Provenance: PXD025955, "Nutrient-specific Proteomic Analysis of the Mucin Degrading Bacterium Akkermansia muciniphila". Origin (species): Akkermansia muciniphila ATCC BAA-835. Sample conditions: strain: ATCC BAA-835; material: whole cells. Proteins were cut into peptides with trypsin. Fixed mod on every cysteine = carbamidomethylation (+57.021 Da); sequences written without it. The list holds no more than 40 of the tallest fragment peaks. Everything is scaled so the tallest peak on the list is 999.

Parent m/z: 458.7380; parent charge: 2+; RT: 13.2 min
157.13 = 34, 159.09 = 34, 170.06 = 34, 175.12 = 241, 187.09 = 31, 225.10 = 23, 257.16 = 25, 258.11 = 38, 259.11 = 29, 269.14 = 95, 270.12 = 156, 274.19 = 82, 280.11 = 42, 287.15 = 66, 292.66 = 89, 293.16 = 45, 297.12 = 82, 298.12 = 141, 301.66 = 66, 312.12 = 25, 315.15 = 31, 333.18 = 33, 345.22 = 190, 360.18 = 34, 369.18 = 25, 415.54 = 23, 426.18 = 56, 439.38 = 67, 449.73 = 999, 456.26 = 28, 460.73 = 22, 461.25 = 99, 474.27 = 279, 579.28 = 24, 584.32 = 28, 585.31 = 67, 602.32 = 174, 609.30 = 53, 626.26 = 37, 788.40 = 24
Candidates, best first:
#1 QWQEAVR, 0.98
Modifications: none
Elemental formula: C40H61N13O12
Monoisotopic mass: 915.4563 Da
Intensity explained: 71%
Protein match: TonB-dependent receptor (Amuc_1684, B2UM58)
Location: 244-250
Order not fixed by the main ion series: A5-V6
Peaks accounted for:
imm(W)	159.09
y1	175.12
y2-NH3	257.16
a2	287.15
y5-H2O^2	292.66
y5-NH3^2	293.16
b2-NH3	298.12
y5^2	301.66
b2	315.15
y3	345.22
b3-NH3	426.18
precursor-H2O^2	449.73
y4-H2O	456.26
y4	474.27
y5-H2O	584.32
y5-NH3	585.31
y5	602.32
b5-NH3	626.26
y6	788.40